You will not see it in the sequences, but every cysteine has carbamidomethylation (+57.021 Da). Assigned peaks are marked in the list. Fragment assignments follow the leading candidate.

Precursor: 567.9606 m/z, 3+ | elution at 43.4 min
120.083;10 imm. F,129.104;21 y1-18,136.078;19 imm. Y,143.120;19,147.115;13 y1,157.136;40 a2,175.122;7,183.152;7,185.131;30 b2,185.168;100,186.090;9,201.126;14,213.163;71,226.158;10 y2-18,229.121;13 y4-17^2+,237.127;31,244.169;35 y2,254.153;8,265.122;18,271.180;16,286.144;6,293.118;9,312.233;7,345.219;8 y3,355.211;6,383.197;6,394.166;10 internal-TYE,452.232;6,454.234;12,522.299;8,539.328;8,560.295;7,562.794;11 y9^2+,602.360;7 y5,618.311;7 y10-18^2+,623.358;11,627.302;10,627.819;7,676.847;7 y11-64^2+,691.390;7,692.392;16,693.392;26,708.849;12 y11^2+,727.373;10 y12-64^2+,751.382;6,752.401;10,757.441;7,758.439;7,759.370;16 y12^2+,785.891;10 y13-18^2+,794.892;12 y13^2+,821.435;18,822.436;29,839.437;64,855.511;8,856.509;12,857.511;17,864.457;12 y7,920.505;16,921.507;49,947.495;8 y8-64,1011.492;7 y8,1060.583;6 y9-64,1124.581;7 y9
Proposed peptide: IATYELM(+15.99)FDKETPK
Confidence: confident, 99%
Calculated monoisotopic mass: 1700.8331 Da
Precursor error: +15.8 ppm
Share of listed intensity explained: 33%
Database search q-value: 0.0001
From protein: Transcription antitermination protein NusB (nusB, A0A1D2K6T1)
Organism: Brochothrix thermosphacta
Precursor neutral mass: 1700.860 Da
Order taken from the database: Y4-E5, F8-D9, K10-E11

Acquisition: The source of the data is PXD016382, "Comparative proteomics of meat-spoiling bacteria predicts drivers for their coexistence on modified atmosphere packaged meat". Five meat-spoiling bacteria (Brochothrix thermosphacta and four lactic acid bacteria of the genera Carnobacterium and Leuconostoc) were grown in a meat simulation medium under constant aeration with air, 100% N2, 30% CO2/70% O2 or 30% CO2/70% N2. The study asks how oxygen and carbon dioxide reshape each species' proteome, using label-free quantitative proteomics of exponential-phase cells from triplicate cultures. Sample conditions: material: bacterial cells; medium: meat simulation medium; time: exponential growth phase. The digest was prepared with trypsin. Precursors were fragmented using HCD; instrument: Q Exactive HF-X.